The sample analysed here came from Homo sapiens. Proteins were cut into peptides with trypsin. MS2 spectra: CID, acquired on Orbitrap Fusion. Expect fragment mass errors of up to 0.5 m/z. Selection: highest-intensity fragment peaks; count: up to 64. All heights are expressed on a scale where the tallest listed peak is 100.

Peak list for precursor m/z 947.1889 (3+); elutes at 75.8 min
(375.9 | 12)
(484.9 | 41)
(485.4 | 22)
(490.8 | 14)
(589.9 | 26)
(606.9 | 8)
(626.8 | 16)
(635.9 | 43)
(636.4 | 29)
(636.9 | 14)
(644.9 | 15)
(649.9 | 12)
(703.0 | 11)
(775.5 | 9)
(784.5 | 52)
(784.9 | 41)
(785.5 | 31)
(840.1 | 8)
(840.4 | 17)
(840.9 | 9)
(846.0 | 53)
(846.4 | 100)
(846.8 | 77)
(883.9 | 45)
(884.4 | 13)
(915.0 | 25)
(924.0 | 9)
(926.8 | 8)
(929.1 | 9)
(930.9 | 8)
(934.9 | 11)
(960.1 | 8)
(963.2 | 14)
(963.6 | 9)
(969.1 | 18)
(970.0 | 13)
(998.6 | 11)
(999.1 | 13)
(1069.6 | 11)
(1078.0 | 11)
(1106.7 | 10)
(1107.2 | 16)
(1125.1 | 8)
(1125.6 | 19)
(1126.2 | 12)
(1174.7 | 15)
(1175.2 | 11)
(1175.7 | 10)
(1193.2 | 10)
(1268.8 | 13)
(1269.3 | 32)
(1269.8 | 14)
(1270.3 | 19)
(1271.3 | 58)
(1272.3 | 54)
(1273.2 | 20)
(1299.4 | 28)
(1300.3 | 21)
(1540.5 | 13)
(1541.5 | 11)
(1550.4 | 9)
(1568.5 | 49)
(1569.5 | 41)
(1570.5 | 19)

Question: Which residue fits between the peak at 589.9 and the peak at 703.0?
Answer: The match is leucine or isoleucine (L/I): gap 113.1, residue mass 113.1.

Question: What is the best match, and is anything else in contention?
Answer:
1. [Acetyl]-M[Oxidation]IPGGLSEAK[TMT6plex]PATPEIQEIVDK[TMT6plex] (confident, 98%)

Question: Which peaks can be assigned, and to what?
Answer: 375.9: y1+, 490.8: y2+, 589.9: y3+, 626.8: b6+, 635.9: b10++, 703.0: y4+, 784.5: y12++, 846.4: y20+++, 883.9: b15++, 960.1: y6+, 963.2: y13++, 999.1: y14++, 1107.2: y16++, 1125.6: b19++, 1174.7: b20++, 1269.3: y20++, 1271.3: b10+, 1272.3: b10+ iso1, 1299.4: y9+, 1300.3: y9+ iso1, 1540.5: b13+, 1541.5: b13+ iso1, 1568.5: y12+, 1569.5: y12+ iso1

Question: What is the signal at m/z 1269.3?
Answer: Ion: y20++. m/z: 1269.3. Corresponds to the last 20 residues (PGGLSEAKPATPEIQEIVDK), charge 2+.